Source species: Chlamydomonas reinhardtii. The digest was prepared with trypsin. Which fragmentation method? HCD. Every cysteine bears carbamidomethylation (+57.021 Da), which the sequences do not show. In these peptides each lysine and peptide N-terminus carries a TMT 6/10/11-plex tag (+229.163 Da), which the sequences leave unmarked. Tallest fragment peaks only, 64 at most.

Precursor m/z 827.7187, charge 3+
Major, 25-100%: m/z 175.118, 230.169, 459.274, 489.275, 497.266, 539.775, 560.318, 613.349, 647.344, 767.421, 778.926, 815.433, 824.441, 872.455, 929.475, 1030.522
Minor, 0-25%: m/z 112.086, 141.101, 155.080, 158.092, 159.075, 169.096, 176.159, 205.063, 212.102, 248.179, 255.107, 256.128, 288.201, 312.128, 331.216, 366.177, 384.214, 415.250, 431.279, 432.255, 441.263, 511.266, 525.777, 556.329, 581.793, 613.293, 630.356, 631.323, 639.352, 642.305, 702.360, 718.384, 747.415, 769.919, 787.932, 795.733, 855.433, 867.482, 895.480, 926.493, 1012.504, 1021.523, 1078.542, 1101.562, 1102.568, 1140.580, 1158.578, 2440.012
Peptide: TQPGPGGAS[+79.9663]GGM[+15.9949]GATGGPASAGGSLR
Certainty: 0.99
Other candidates: nothing close
Mods: phosphorylation on S9 and oxidation on M12; Molecular formula: C94[13C]4H163N31[15N]O39PS; Precursor mass error: +1.0 ppm; Cleavages seen: 20 of 25; Protein's organism: Chlamydomonas reinhardtii; Observed mass: 2480.134 Da; Order not fixed by the main ion series: P5-G6, S9-M12, G23-S24
What each peak is: 175.118 (y1+) | 288.201 (y2+) | 432.255 (y4+) | 489.275 (y5+) | 560.318 (y6+) | 647.344 (y7+) | 718.384 (y8+) | 815.433 (y9+) | 872.455 (y10+) | 929.475 (y11+) | 1030.522 (y12+) | 1101.562 (y13+) | 1158.578 (y14+) | 331.216 (b1+) | 459.274 (b2+) | 556.329 (b3+) | 613.349 (b4+) | 767.421 (b6+) | 824.441 (b7+) | 895.480 (b8+) | 158.092 (y1-NH3+) | 855.433 (y10-NH3+) | 1012.504 (y12-H2O+) | 1140.580 (y14-H2O+) | 441.263 (b2-H2O+) | 1021.523 (b10-H3PO4+) | 1078.542 (b11-H3PO4+) | 431.279 (a2+) | 867.482 (a8+) | 141.101 (internal-PA-CO) | 155.080 (internal-PG) | 159.075 (internal-TG) | 169.096 (internal-PA) | 205.063 (internal-GM[+15.9949]) | 212.102 (internal-GPG) | 256.128 (internal-PAS) | 366.177 (internal-PGPGG) | 112.086 (imm. R-NH3) | 230.169 (cleaved tag) | 1102.568 (y13+ iso1)